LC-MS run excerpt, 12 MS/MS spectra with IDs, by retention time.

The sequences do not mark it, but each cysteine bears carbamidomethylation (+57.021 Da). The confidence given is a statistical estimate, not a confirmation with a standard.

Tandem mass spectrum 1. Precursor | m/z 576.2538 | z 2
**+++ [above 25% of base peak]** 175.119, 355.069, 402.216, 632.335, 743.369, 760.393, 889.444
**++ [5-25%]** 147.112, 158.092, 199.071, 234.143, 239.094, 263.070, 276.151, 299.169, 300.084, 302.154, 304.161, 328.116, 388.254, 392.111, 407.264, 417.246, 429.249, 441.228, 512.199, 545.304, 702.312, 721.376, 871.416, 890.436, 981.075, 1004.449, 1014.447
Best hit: M[Oxidation]DEQSQIER (confidence 99%)
Formula: C44H74N14O20S; Share of listed intensity explained: 54%; Species: Bdellovibrio bacteriovorus; Order taken from the database: M1-D2
Peak labels: 158.092 = y1-NH3, 175.119 = y1, 199.071 = b2-CH4SO, 263.070 = b2, 304.161 = y2, 328.116 = b3-CH4SO, 392.111 = b3, 417.246 = y3, 545.304 = y4, 632.335 = y5, 743.369 = y6-NH3, 760.393 = y6, 889.444 = y7

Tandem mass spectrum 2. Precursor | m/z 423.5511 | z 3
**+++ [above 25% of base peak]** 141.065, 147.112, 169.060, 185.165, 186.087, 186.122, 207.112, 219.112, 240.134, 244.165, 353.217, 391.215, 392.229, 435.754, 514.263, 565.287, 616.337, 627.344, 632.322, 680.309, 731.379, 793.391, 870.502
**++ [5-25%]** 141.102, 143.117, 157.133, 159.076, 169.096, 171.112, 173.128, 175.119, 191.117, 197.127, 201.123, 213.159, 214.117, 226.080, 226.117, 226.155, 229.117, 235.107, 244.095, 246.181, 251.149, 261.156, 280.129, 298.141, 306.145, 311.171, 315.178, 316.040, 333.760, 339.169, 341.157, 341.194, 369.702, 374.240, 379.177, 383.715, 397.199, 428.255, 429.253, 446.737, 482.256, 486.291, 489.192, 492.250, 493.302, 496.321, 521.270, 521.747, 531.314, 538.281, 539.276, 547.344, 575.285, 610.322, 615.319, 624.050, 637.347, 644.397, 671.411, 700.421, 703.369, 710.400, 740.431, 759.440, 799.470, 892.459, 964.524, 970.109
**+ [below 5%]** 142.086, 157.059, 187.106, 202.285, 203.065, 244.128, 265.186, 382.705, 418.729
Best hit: ASFAVLDSHHGK (confidence 99%)
Formula: C56H85N17O17; Share of listed intensity explained: 19%; Species: Bdellovibrio bacteriovorus; Order taken from the database: A1-S2, S8-H9, H10-G11
Peak labels: 141.065 = b2-H2O, 147.112 = y1, 159.076 = b2, 186.122 = y2-H2O, 187.106 = y2-NH3, 306.145 = b3, 341.194 = y3, 397.199 = y7²⁺, 446.737 = y8²⁺, 482.256 = y9²⁺, 565.287 = y5, 680.309 = y6, 793.391 = y7, 892.459 = y8

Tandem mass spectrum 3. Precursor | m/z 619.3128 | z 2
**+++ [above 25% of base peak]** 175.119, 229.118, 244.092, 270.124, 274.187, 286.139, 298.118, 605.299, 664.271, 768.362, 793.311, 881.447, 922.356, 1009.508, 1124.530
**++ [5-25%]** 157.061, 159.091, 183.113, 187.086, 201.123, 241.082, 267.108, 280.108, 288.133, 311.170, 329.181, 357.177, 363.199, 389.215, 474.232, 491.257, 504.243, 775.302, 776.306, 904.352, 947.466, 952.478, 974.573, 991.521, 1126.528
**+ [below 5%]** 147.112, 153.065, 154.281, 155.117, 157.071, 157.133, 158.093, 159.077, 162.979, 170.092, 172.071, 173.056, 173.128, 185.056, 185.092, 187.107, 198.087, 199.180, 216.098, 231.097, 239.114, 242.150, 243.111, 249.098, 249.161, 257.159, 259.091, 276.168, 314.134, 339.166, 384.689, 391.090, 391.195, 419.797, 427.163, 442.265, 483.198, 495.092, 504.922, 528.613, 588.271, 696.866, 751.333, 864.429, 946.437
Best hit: LDGALYNQSTR (confidence 99%)
Formula: C52H84N16O19; Share of listed intensity explained: 50%; Species: Bdellovibrio bacteriovorus; Order taken from the database: none
Peak labels: 158.093 = y1-NH3, 173.056 = internal DG, 175.119 = y1, 198.087 = internal QS-H2O, 201.123 = a2, 216.098 = internal QS, 229.118 = b2, 242.150 = internal GAL, 243.111 = internal NQ, 244.092 = internal DGA, 276.168 = y2, 286.139 = b3, 329.181 = a4, 339.166 = b4-H2O, 357.177 = b4, 363.199 = y3, 384.689 = y6²⁺, 391.195 = internal LYN, 474.232 = y4-NH3, 491.257 = y4, 588.271 = y5-NH3, 605.299 = y5, 751.333 = y6-NH3, 768.362 = y6, 881.447 = y7, 952.478 = y8, 1009.508 = y9, 1124.530 = y10
Probably co-isolated: EWEECDDVR [z=2] - 274.187 = y2, 389.215 = y3, 504.243 = y4, 664.271 = y5, 793.311 = y6, 922.356 = y7

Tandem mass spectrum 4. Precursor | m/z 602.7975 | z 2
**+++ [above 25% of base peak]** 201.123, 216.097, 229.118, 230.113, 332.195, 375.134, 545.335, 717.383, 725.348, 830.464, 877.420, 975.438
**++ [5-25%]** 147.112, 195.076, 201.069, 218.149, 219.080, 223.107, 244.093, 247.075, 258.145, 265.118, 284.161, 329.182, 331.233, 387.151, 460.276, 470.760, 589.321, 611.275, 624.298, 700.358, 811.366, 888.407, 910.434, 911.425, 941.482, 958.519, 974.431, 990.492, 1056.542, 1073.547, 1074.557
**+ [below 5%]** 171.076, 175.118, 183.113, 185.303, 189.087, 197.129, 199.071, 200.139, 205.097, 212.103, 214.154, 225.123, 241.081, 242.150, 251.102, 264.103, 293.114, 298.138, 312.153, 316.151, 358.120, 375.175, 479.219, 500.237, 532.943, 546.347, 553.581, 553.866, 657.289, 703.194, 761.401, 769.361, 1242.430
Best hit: MDQLQEEIAK (confidence 99%)
Formula: C50H85N13O19S; Share of listed intensity explained: 47%; Species: Bdellovibrio bacteriovorus; Order taken from the database: none
Peak labels: 147.112 = y1, 200.139 = y2-H2O, 201.123 = y2-NH3, 214.154 = internal QL-CO, 216.097 = internal DQ-CO, 218.149 = y2, 219.080 = a2, 242.150 = internal QL, 244.093 = internal DQ, 247.075 = b2, 331.233 = y3, 375.134 = b3, 387.151 = internal QEE, 460.276 = y4, 470.760 = y8-H2O²⁺, 500.237 = internal LQEE, 589.321 = y5, 700.358 = y6-NH3, 717.383 = y6, 830.464 = y7, 941.482 = y8-NH3, 958.519 = y8, 1073.547 = y9

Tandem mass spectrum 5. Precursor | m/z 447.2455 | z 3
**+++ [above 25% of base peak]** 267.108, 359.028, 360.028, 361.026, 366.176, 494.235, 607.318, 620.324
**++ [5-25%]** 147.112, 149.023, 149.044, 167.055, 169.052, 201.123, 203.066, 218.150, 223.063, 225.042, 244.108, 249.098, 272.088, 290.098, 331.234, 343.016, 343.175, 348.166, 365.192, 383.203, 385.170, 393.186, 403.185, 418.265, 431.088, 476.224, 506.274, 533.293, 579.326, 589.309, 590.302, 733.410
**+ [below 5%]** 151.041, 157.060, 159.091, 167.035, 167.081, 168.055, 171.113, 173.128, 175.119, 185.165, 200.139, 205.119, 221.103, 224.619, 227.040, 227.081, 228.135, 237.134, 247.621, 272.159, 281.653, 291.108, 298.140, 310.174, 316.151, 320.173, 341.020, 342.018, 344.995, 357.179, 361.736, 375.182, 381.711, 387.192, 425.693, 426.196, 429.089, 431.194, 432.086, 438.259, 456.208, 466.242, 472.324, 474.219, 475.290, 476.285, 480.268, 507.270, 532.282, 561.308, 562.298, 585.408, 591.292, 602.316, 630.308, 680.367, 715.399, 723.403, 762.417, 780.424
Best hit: EHVQLLSDSLAK (confidence 99%)
Formula: C58H98N16O20; Share of listed intensity explained: 52%; Species: Bdellovibrio bacteriovorus; Order taken from the database: E1-H2
Peak labels: 147.112 = y1, 200.139 = y2-H2O, 201.123 = y2-NH3, 203.066 = internal SD, 218.150 = y2, 228.135 = internal VQ, 237.134 = internal HV, 247.621 = b4²⁺, 249.098 = b2-H2O, 267.108 = b2, 272.088 = internal SDS-H2O, 272.159 = internal SLA, 290.098 = internal SDS, 298.140 = internal LSD-H2O, 316.151 = internal LSD, 331.234 = y3, 348.166 = b3-H2O, 365.192 = internal HVQ, 366.176 = b3, 403.185 = internal LSDS, 418.265 = y4, 466.242 = a4, 476.224 = b4-H2O, 494.235 = b4, 533.293 = y5, 579.326 = a5, 589.309 = b5-H2O, 602.316 = y6-H2O, 607.318 = b5, 620.324 = y6, 715.399 = y7-H2O, 733.410 = y7

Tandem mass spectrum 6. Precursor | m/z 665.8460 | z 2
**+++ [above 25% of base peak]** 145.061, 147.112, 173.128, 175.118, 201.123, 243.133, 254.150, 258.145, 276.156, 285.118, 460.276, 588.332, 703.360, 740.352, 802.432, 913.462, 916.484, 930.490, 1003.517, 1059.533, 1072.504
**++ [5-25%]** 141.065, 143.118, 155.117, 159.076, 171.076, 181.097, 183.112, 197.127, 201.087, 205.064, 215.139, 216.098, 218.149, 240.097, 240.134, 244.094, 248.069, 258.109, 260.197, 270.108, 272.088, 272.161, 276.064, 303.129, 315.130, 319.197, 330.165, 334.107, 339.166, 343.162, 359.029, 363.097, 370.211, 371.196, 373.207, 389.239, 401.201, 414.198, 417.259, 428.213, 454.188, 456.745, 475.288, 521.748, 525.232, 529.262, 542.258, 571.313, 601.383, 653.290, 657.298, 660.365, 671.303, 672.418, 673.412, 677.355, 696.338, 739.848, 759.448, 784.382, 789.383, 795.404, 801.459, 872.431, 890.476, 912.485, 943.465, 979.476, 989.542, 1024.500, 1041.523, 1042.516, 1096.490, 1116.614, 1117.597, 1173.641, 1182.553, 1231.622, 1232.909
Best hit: ASLEQVDQAIEK (confidence 99%)
Formula: C56H95N15O22; Share of listed intensity explained: 58%; Order taken from the database: A1-S2
Peak labels: 141.065 = b2-H2O, 147.112 = y1, 159.076 = b2, 173.128 = internal SL-CO, 183.112 = internal SL-H2O, 201.123 = internal SL, 215.139 = internal LE-CO, 216.098 = internal DQ-CO, 240.097 = internal EQ-H2O, 243.133 = internal LE, 244.094 = internal DQ, 254.150 = b3-H2O, 258.109 = internal EQ, 258.145 = y2-H2O, 272.161 = b3, 276.156 = y2, 315.130 = internal DQA, 330.165 = internal SLE, 343.162 = internal QVD, 373.207 = a4, 389.239 = y3, 401.201 = b4, 414.198 = internal VDQA, 428.213 = internal DQAI, 456.745 = y8-H2O²⁺, 460.276 = y4, 521.748 = y9-NH3²⁺, 529.262 = b5, 571.313 = y5-NH3, 588.332 = y5, 703.360 = y6, 802.432 = y7, 912.485 = y8-H2O, 913.462 = y8-NH3, 930.490 = y8, 1041.523 = y9-H2O, 1042.516 = y9-NH3, 1059.533 = y9

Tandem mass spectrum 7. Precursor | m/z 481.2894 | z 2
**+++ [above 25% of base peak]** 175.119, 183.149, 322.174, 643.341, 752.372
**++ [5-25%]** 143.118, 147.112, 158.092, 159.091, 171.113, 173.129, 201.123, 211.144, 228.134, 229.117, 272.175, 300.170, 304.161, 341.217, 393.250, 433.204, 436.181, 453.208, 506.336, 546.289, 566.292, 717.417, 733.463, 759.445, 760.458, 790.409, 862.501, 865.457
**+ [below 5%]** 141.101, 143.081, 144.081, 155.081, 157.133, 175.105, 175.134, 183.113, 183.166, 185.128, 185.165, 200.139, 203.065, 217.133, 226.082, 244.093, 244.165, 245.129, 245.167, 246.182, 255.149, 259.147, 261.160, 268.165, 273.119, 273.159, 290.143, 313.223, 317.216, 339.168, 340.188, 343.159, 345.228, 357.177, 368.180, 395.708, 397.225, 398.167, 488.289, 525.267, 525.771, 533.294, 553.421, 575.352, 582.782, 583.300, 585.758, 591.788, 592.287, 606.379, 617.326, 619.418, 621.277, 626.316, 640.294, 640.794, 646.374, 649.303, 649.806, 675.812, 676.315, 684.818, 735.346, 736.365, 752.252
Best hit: VENLLFVK (confidence 90%)
Formula: C46H76N10O12; Share of listed intensity explained: 11%; Species: Bdellovibrio bacteriovorus; Order taken from the database: none
Peak labels: 147.112 = y1, 201.123 = a2, 229.117 = b2, 246.182 = y2, 343.159 = b3, 393.250 = y3, 506.336 = y4, 619.418 = y5, 733.463 = y6, 862.501 = y7
Probably co-isolated: GLFPIEER [z=2] - 171.113 = b2, 175.119 = y1, 304.161 = y2, 433.204 = y3, 546.289 = y4, 643.341 = y5, 790.409 = y6

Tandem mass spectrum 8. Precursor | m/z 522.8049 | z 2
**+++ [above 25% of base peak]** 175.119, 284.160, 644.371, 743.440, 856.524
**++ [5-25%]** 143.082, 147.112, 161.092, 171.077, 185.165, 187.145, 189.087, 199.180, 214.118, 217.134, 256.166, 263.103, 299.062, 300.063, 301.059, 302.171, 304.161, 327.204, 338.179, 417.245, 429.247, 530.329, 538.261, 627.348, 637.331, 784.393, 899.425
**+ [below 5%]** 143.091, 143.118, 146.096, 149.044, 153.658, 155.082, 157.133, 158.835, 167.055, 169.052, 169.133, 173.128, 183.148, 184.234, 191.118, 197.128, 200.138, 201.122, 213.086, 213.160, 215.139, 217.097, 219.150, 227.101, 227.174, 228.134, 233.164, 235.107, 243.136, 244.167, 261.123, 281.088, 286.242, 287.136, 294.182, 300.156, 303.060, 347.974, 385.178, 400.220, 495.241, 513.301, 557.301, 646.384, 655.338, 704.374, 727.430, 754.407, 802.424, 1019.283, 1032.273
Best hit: STIVNLLER (confidence 99%)
Formula: C45H81N13O15; Share of listed intensity explained: 66%; Order taken from the database: S1-T2
Peak labels: 161.092 = a2, 171.077 = b2-H2O, 175.119 = y1, 185.165 = internal IV-CO, 187.145 = internal TI-CO, 189.087 = b2, 197.128 = internal TI-H2O, 199.180 = internal LL-CO, 200.138 = internal NL-CO, 213.160 = internal IV, 214.118 = internal VN, 215.139 = internal TI, 227.174 = internal LL, 228.134 = internal NL, 284.160 = b3-H2O, 287.136 = y2-NH3, 302.171 = b3, 304.161 = y2, 327.204 = internal IVN, 400.220 = y3-NH3, 417.245 = y3, 513.301 = y4-NH3, 530.329 = y4, 627.348 = y5-NH3, 644.371 = y5, 743.440 = y6, 856.524 = y7
Probably co-isolated: FDFVAEYR [z=2] - 263.103 = b2, 338.179 = y2, 538.261 = y4, 637.331 = y5, 784.393 = y6, 899.425 = y7

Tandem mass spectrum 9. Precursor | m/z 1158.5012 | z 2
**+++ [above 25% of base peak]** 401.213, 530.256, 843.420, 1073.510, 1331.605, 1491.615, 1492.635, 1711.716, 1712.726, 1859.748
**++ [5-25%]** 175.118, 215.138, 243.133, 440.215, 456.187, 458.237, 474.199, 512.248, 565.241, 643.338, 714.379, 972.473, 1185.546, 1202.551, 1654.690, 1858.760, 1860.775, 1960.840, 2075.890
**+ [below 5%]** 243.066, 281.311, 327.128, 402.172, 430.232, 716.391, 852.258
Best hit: IEGGTFGYCEETEEAIEPER (confidence 99%)
Formula: C98H146N24O39S; Share of listed intensity explained: 79%; Species: Bdellovibrio bacteriovorus; Order taken from the database: I1-E2, G3-T5, P18-E19
Peak labels: 175.118 = y1, 215.138 = a2, 243.133 = b2, 401.213 = y3, 440.215 = b5-H2O, 512.248 = y4-H2O, 530.256 = y4, 643.338 = y5, 714.379 = y6, 843.420 = y7, 972.473 = y8, 1073.510 = y9, 1185.546 = y10-NH3, 1202.551 = y10, 1331.605 = y11, 1491.615 = y12, 1654.690 = y13, 1711.716 = y14, 1712.726 = y14+i, 1858.760 = y15, 1859.748 = y15+i

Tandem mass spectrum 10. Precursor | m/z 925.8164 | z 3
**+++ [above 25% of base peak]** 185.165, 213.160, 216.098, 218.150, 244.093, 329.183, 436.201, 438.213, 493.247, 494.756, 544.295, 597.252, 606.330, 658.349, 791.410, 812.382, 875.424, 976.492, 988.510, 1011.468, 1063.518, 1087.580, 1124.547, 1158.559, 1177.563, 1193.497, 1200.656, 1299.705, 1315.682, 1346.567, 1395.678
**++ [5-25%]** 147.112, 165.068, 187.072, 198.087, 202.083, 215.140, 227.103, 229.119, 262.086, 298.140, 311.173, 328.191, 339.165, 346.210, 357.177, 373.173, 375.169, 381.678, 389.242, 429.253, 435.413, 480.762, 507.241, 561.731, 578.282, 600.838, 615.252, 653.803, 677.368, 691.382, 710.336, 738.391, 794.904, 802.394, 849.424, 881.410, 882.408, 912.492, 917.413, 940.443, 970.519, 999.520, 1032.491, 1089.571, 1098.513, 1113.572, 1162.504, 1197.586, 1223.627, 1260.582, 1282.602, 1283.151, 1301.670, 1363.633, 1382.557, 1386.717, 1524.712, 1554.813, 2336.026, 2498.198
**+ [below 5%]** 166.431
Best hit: VIPEAPHETLIVLDANSGQNALM[Oxidation]QAK (confidence 99%)
Formula: C120H199N33O40S; Share of listed intensity explained: 36%; Species: Bdellovibrio bacteriovorus; Order taken from the database: V1-I2, P3-L10, V12-L13, D14-A15, G18-Q19
Peak labels: 147.112 = y1, 185.165 = a2, 213.160 = b2, 218.150 = y2, 298.140 = internal PEA, 329.183 = y3-NH3, 346.210 = y3, 493.247 = y4, 544.295 = b10²⁺, 600.838 = b11²⁺, 606.330 = y5, 677.368 = y6, 691.382 = internal PHETLI, 791.410 = y7, 912.492 = y9-CH4SO, 976.492 = y9, 999.520 = y10-CH4SO, 1063.518 = y10, 1087.580 = b10, 1113.572 = y11-CH4SO, 1177.563 = y11, 1200.656 = b11, 1363.633 = y13

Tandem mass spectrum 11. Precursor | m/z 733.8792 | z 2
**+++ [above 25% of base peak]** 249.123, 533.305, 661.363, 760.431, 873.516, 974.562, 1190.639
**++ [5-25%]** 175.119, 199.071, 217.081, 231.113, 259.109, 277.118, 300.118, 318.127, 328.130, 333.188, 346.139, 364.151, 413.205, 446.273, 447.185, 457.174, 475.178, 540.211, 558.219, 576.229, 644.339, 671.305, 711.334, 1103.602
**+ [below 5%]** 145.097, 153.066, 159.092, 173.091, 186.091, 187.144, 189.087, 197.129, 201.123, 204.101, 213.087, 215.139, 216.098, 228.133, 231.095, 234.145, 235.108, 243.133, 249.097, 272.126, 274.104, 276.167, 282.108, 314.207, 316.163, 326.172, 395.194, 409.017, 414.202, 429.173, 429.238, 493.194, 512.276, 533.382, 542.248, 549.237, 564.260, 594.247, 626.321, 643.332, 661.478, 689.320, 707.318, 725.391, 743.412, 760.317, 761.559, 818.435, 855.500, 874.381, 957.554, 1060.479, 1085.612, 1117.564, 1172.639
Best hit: EFSETLVQSLGTR (confidence 99%)
Formula: C63H103N17O23; Share of listed intensity explained: 80%; Species: Bdellovibrio bacteriovorus; Order taken from the database: E1-F2
Peak labels: 175.119 = y1, 187.144 = internal TL-CO, 189.087 = internal SE-CO, 197.129 = internal TL-H2O, 199.071 = internal SE-H2O, 201.123 = internal SL, 215.139 = internal TL, 216.098 = internal QS, 217.081 = internal SE, 228.133 = internal VQ, 235.108 = internal FS, 249.123 = a2, 259.109 = b2-H2O, 276.167 = y2, 277.118 = b2, 300.118 = internal SET-H2O, 314.207 = internal TLV, 316.163 = y3-NH3, 318.127 = internal SET, 333.188 = y3, 346.139 = b3-H2O, 364.151 = b3, 446.273 = y4, 475.178 = b4-H2O, 493.194 = b4, 533.305 = y5, 576.229 = b5-H2O, 644.339 = y6-NH3, 661.363 = y6, 689.320 = b6-H2O, 743.412 = y7-NH3, 760.431 = y7, 855.500 = y8-H2O, 873.516 = y8, 974.562 = y9, 1103.602 = y10, 1190.639 = y11

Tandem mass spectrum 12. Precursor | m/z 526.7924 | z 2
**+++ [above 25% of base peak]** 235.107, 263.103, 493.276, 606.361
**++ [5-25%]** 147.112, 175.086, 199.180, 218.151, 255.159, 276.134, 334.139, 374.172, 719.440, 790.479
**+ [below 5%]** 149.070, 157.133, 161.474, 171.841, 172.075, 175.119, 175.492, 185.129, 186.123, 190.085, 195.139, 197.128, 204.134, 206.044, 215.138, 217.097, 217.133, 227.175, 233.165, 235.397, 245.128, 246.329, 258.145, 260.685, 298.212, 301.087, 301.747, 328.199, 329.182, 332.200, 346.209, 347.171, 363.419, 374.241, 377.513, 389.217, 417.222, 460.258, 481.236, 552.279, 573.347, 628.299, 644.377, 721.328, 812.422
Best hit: DFALLFQAK (confidence 99%)
Formula: C51H77N11O13; Share of listed intensity explained: 75%; Species: Bdellovibrio bacteriovorus; Order taken from the database: D1-F2
Peak labels: 147.112 = y1, 157.133 = internal AL-CO, 185.129 = internal AL, 199.180 = internal LL-CO, 218.151 = y2, 227.175 = internal LL, 235.107 = a2, 263.103 = b2, 276.134 = internal FQ, 298.212 = internal ALL, 328.199 = y3-H2O, 329.182 = y3-NH3, 334.139 = b3, 346.209 = y3, 347.171 = internal FQA, 374.241 = internal LLF, 389.217 = internal LFQ, 460.258 = internal LFQA, 493.276 = y4, 606.361 = y5, 719.440 = y6, 790.479 = y7

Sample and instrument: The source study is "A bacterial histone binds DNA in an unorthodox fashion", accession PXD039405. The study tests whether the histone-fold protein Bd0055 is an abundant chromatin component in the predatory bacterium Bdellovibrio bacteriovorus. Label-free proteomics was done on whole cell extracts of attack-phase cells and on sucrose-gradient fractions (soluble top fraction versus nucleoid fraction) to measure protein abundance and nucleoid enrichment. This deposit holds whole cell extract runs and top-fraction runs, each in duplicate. Sample details: organism: Bdellovibrio bacteriovorus; material: cells; extract: whole cell extract; method: Q Exactive, HCD, 120 min gradient. Cleaved with trypsin. The method of fragmentation was HCD.